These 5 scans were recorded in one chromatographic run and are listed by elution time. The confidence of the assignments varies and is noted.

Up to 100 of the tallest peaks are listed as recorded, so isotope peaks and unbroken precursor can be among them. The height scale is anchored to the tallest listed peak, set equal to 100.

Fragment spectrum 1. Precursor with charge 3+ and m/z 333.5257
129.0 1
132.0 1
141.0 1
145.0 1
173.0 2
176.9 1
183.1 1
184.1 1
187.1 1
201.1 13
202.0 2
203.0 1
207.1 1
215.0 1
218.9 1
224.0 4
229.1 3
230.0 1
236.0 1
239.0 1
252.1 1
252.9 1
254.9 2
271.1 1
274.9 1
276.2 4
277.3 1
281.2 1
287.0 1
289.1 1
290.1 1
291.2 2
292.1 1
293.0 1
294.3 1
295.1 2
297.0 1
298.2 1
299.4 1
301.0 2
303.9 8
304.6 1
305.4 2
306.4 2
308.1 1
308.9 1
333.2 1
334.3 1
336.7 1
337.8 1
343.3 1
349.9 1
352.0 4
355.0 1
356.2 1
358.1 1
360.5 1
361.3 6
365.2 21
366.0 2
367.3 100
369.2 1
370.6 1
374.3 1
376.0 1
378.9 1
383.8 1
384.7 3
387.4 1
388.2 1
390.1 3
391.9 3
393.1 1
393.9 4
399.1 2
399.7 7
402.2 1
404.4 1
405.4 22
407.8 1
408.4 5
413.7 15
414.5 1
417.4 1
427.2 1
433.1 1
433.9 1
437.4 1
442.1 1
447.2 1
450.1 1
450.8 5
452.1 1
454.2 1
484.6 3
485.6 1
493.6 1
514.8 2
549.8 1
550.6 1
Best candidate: DGPGANLVKK
Match probability: 95%
Molecular formula: C43H75N13O14
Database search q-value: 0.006
Fragment assignments: 201.1: y5 3+, 365.2: y7 2+, 413.7: y8 2+, 405.4: y8-NH3 2+

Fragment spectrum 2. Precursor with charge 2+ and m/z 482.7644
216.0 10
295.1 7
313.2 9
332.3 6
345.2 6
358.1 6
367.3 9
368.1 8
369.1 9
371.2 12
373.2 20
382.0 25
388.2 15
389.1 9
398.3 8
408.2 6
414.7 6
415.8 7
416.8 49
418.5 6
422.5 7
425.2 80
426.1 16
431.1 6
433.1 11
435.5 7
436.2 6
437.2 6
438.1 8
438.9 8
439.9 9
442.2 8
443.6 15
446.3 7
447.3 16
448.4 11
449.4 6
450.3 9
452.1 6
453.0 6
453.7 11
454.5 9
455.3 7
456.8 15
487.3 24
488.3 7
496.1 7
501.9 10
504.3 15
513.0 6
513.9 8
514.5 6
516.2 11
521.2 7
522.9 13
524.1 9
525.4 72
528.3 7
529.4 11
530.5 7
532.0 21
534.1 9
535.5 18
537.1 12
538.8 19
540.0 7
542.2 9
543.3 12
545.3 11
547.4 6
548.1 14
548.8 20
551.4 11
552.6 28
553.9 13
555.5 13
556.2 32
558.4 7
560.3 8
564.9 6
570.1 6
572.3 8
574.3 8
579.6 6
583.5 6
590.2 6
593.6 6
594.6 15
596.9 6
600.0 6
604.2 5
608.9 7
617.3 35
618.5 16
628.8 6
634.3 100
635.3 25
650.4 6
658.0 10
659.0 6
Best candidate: unassigned

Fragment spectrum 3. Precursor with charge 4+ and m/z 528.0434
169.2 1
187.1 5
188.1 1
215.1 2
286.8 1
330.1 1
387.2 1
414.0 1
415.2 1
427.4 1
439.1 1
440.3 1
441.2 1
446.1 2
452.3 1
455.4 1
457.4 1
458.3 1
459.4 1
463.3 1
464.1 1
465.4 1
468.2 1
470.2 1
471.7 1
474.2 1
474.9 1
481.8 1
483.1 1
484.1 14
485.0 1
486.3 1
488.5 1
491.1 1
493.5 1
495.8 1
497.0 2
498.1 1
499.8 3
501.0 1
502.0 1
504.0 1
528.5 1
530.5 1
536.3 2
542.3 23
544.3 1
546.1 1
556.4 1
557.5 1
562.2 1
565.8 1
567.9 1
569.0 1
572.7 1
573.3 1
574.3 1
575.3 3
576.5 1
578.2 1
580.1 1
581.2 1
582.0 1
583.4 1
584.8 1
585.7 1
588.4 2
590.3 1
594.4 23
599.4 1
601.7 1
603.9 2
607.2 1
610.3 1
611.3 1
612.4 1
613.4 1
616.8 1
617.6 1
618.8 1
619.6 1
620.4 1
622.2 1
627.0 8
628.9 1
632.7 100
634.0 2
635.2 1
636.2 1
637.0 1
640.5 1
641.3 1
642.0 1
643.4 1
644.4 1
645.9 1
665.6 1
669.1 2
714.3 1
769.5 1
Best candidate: DVDGVPTRPVSERELRKR
Match probability: 90%
Molecular formula: C88H153N31O29
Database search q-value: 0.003
Fragment assignments: 542.3: y13 3+, 575.3: y14 3+, 594.4: y15 3+, 632.7: y16 3+, 187.1: a2

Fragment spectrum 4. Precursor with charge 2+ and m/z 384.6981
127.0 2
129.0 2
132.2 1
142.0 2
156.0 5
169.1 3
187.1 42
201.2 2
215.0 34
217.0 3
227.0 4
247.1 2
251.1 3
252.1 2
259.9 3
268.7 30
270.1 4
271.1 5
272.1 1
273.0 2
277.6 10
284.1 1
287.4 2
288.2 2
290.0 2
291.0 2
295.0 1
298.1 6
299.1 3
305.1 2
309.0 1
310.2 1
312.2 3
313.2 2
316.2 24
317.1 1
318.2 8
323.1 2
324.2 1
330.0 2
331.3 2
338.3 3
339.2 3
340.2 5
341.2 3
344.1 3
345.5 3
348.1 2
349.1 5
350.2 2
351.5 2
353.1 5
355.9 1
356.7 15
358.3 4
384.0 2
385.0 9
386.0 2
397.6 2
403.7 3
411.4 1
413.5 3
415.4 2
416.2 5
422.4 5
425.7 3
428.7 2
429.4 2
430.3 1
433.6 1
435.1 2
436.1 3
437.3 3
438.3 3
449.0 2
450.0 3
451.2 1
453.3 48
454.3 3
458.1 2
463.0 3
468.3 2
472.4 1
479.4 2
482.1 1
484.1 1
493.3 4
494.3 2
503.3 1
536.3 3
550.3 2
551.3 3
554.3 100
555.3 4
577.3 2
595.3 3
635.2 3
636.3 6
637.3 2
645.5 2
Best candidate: DVTPSIH
Match probability: 90%
Molecular formula: C33H53N9O12
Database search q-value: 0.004
Fragment assignments: 156.0: y1, 453.3: y4, 554.3: y5, 277.6: y5 2+, 215.0: b2, 316.2: b3, 536.3: y5-H2O, 268.7: y5-H2O 2+, 298.1: b3-H2O, 595.3: b6-H2O, 187.1: a2, 288.2: a3, 454.3: y4 isotope, 555.3: y5 isotope

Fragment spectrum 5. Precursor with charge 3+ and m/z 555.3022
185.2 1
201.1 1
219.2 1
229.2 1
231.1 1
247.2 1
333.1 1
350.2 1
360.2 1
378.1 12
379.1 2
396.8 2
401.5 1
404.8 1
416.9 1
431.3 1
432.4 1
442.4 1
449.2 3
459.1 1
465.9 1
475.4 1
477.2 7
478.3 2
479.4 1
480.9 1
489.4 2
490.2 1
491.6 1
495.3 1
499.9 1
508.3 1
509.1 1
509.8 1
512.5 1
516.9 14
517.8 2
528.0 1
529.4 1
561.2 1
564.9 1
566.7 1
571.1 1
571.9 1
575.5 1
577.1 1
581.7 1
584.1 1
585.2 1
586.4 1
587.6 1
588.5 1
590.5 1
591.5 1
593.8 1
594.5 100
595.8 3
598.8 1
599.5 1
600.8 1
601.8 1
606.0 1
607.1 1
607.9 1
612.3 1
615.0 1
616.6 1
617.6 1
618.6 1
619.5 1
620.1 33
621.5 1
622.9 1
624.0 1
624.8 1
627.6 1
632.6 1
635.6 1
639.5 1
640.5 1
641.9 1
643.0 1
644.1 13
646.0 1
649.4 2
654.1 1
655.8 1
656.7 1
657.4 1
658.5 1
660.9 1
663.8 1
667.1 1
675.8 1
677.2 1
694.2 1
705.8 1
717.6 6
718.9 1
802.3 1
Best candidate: DDFVPIPIHRARID
Match probability: 90%
Molecular formula: C75H118N22O21
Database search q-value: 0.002
Fragment assignments: 594.5: y10 2+, 396.8: y10 3+, 644.1: y11 2+, 717.6: y12 2+, 516.9: y13 3+, 378.1: b3, 477.2: b4, 379.1: b3 isotope, 478.3: b4 isotope

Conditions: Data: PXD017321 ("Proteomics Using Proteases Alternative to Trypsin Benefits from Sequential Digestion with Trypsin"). The analysed material came from Schizosaccharomyces pombe OY26. Recorded for this sample: strain: oy26; material: whole cell lysate; extract: in-gel digest with AspN. The enzyme used for digestion was Asp-N. MS2 spectra: CID, acquired on LTQ Orbitrap Elite. Expect fragment mass errors of up to 0.5 m/z.